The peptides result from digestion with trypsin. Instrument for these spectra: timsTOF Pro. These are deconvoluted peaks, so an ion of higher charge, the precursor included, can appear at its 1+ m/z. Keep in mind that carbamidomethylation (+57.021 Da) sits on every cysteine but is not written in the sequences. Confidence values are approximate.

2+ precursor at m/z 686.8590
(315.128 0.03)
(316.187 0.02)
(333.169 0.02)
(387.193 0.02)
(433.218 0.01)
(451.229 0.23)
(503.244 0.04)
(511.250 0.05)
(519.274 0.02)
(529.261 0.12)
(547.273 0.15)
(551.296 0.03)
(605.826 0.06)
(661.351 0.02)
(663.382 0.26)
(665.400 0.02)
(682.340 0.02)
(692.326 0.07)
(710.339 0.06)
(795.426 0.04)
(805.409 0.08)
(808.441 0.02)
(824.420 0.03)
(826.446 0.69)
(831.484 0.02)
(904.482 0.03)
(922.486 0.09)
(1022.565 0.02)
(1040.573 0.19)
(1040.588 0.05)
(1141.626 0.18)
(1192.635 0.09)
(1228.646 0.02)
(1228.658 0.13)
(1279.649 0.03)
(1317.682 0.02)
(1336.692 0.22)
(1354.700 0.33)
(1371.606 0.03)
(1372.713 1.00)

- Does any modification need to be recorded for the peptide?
  Yes, modified as follows: hydroxyisobutyrylation on K5.

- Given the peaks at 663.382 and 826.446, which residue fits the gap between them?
  For a gap of 163.064, the match is tyrosine (Y), with residue mass 163.063.

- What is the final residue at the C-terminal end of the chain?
  R = arginine.

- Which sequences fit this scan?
  GSSTK[hydroxyisobutyryl]YLVEFR (90%)

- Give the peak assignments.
  315.128 is b4-H2O, 316.187 is int TK[hydroxyisobutyryl], 433.218 is y3-H2O, 451.229 is y3, 519.274 is a5, 529.261 is b5-H2O, 547.273 is b5, 605.826 is y9-H2O 2+, 663.382 is y5, 682.340 is a6, 692.326 is b6-H2O, 710.339 is b6, 805.409 is b7-H2O, 808.441 is y6-H2O, 826.446 is y6, 904.482 is b8-H2O, 922.486 is b8, 1022.565 is y7-H2O, 1040.573 is y7, 1141.626 is y8, 1228.658 is y9, 1372.713 is prec

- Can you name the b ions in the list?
  b5, b6 and b8.